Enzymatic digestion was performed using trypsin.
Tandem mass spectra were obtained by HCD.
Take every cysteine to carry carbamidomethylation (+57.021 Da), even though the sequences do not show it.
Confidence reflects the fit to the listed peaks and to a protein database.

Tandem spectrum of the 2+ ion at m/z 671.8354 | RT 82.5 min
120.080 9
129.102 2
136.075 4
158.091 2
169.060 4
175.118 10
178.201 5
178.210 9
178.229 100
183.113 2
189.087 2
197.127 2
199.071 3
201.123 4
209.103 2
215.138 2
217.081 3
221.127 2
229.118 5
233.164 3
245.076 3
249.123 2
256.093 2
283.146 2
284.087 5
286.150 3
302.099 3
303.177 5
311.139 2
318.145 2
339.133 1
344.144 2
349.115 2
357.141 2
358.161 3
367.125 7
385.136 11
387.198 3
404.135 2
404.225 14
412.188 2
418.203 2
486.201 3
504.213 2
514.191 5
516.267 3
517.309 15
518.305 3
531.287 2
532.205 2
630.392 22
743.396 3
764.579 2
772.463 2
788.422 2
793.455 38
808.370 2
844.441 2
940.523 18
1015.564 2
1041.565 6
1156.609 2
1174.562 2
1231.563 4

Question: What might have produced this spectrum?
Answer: EGDTFYLITQR, probability 0.99

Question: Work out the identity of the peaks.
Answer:
immonium F 120.080
immonium Y 136.075
y(1)-NH3 158.091
b(2)-H2O 169.060
y(1) 175.118
int(DT-CO) 189.087
int(IT-H2O) 197.127
int(DT-H2O) 199.071
int(IT) 215.138
int(DT) 217.081
int(TF-CO) 221.127
int(TF) 249.123
int(FY-CO) 283.146
b(3)-H2O 284.087
y(2)-NH3 286.150
b(3) 302.099
y(2) 303.177
int(FY) 311.139
b(4)-H2O 385.136
y(3)-NH3 387.198
y(3) 404.225
int(TFY) 412.188
y(4) 517.309
b(5)-H2O 532.205
y(5) 630.392
y(6) 793.455
y(7) 940.523
y(8) 1041.565

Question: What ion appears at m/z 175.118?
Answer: m/z 175.118 is identified as y(1), representing the last residue (R), charge 1+.

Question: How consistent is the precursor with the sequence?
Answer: The m/z calculates to 671.8355, so the error is -0.2 ppm.